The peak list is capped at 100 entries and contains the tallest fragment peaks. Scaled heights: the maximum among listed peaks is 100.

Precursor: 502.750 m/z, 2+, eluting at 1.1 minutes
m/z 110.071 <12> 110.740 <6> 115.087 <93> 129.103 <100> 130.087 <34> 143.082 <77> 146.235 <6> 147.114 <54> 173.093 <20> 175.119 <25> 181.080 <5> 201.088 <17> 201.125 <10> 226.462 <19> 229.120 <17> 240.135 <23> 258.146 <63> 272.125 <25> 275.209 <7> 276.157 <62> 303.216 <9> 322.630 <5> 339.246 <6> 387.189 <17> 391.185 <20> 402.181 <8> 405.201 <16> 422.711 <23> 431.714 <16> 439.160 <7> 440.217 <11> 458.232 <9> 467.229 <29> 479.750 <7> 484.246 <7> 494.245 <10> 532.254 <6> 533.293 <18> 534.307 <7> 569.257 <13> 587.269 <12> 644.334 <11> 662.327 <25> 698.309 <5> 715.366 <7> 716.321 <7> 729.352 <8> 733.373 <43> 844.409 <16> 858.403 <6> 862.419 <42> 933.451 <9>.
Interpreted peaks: y1-H2O (129.10), a2 (115.09), b2 (143.08), y2-H2O (258.15), y2 (276.16), y1 (147.11), y6 (733.37), y7 (862.42), y1-NH3 (130.09), y8^2 (467.23), b3 (272.13), y5 (662.33), y7-H2O^2 (422.71), internal AE-CO (173.09), y4 (533.29), internal AE (201.09), y3-H2O (387.19), y7^2 (431.71), y3 (405.20), y7-H2O (844.41), y5-H2O (644.33), y8 (933.45), y8-H2O^2 (458.23), b7 (729.35), y6-H2O (715.37)
Sequences that fit: {"AAEAEKEEK": "very strong"}
Mods: none; Calculated mass: 1003.4822 Da; Precursor neutral mass: 1003.485 Da; Order not shown by the fragments: none

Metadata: Digestion protease: trypsin. Fragmentation was done with HCD.